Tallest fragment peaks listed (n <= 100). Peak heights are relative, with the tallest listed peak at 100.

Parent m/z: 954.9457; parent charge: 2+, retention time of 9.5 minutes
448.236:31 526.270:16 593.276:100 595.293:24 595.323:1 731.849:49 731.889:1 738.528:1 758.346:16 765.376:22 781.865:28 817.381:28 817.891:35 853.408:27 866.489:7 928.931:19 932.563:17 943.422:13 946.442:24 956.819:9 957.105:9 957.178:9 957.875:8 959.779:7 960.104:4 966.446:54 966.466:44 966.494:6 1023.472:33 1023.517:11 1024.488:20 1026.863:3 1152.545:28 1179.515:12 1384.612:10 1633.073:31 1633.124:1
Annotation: 526.27 [y(4)]; 593.28 [b(5)-H2O]; 758.35 [b(6)]; 781.87 [y(13)^2+]; 817.38 [b(14)^2+]; 943.42 [b(8)]; 946.44 [precursor-NH3^2+]; 966.47 [y(8)]; 1023.47 [y(9)]
Likeliest peptide: [Carbamidomethyl]-FAATYFQGTTTHSYTR, possible

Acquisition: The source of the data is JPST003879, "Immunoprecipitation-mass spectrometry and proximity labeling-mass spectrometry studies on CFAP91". Source organism: Mus musculus. Sample conditions: method: nanoLC-MS/MS, timsTOF Pro. Digestion: trypsin.